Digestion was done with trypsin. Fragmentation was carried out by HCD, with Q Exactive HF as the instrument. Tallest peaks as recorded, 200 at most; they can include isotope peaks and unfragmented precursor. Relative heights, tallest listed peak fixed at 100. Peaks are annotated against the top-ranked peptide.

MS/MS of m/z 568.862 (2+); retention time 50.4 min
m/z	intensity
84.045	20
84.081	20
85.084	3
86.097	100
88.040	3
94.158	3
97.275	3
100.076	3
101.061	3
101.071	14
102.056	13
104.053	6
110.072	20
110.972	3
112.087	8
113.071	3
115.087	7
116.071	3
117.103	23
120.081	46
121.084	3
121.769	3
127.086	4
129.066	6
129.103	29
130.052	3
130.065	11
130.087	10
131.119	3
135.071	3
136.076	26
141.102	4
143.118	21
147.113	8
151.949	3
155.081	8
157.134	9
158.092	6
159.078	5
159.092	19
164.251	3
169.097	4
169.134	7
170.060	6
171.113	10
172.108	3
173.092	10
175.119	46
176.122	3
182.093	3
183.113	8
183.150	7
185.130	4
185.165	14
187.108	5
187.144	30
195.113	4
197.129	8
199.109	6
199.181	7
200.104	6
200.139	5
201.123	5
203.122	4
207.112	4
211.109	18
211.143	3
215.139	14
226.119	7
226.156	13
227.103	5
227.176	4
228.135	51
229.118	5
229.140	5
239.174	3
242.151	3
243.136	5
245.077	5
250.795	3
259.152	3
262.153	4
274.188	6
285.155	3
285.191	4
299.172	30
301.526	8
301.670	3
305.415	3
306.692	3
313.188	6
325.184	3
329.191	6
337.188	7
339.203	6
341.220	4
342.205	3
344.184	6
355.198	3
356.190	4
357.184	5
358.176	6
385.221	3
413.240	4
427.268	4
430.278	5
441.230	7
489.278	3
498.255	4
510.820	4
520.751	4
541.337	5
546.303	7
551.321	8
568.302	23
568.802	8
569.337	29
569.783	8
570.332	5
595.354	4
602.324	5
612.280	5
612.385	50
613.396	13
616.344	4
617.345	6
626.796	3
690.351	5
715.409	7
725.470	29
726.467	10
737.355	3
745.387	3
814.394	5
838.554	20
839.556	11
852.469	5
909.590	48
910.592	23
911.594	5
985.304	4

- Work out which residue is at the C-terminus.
  R, arginine.

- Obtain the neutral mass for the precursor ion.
  Taking the proton mass 1.00728 off the m/z and then multiplying by 2 gives 1135.709 Da.

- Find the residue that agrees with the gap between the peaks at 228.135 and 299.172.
  Gap of 71.037 observed, consistent with residue mass 71.037 for alanine (A).

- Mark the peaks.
  175.119: y1 +R, 274.188: y2 +V, 612.385: y5 +PLQ, 306.692: y5^2, 725.470: y6 +L, 838.554: y7 +I, 909.590: y8 +A, 228.135: b2 +VQ, 299.172: b3 +A, 158.092: y1-17, 385.221: y3-17, 595.354: y5-17, 510.820: y9-17^2, 211.109: b2-17, 200.139: a2, 313.188: int. QAI, 339.203: int. PLQ, 341.220: int. LQV, 84.045: immonium Q-17, 86.097: immonium L/I, 101.071: immonium Q, 112.087: immonium R-17, 176.122: y1 M+1, 229.140: b2 M+1, 726.467: y6 M+1, 839.556: y7 M+1, 910.592: y8 M+1, 911.594: y8 M+2

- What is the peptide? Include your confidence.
  VQAILPLQVR
Estimated confidence: very strong
Runners-up: n/a

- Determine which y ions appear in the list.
  y1, y2, y5, y6, y7 and y8.

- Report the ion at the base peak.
  What appears at m/z 86.097 is immonium L/I, namely the immonium ion of leucine or isoleucine.